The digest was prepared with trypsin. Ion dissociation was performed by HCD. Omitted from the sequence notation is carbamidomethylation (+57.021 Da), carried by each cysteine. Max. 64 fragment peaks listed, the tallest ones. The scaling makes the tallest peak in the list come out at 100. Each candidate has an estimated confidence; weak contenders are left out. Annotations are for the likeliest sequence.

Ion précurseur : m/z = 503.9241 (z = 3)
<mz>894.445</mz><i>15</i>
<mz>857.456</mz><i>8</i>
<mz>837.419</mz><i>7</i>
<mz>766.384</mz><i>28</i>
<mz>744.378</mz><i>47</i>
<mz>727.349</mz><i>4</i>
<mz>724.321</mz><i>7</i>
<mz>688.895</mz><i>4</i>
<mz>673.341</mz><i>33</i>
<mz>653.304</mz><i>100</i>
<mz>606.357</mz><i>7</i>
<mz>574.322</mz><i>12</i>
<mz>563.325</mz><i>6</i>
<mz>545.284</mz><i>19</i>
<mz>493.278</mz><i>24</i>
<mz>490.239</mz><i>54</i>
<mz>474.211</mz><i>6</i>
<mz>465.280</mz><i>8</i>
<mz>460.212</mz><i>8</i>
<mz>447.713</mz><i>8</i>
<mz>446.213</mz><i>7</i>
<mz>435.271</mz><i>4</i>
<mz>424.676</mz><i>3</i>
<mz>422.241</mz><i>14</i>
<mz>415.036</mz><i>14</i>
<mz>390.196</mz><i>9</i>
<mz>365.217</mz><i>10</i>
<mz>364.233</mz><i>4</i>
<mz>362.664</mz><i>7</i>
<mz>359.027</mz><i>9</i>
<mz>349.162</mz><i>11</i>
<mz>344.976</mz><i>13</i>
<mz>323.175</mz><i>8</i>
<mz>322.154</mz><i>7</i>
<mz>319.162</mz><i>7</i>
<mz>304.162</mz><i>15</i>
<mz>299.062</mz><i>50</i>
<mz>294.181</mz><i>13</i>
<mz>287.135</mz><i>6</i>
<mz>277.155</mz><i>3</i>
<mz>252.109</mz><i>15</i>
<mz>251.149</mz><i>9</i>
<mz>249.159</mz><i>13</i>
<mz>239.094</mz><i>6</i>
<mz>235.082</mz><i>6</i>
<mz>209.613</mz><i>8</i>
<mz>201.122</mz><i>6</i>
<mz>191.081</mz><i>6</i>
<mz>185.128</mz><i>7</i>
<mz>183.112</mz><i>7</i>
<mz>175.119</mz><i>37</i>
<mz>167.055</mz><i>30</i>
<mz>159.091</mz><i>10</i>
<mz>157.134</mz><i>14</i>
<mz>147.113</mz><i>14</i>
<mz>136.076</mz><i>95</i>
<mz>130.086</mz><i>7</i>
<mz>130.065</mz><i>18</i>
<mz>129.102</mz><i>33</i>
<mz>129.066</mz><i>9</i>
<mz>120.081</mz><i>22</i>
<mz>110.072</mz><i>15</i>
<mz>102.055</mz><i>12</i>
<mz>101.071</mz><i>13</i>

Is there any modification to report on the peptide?
No, none.

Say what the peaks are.
175.119 y1
304.162 y2
490.239 y3
653.304 y4
766.384 y5
837.419 y6
894.445 y7
252.109 b2
349.162 b3
446.213 b4
545.284 b5
673.341 b7
744.378 b8
857.456 b9
287.135 y2-NH3
235.082 b2-NH3
727.349 b8-NH3
101.071 internal-AG-CO
129.066 internal-AG
157.134 internal-AI-CO
185.128 internal-AI
249.159 internal-IY-CO
277.155 internal-IY
294.181 internal-PPV
365.217 internal-PPVA
422.241 internal-PPVAG
493.278 internal-PPVAGA
102.055 immonium E
110.072 immonium H
136.076 immonium Y
159.091 immonium W

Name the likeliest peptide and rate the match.
NHPPVAGAIYWER, 99%

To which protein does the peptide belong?
Dynein axonemal heavy chain 10 (DNAH10, Q8IVF4), residues 564 to 576.

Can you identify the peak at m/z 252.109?
m/z 252.109 is labelled b2, which refers to the first 2 residues (NH), charge 1+.

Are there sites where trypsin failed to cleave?
None present.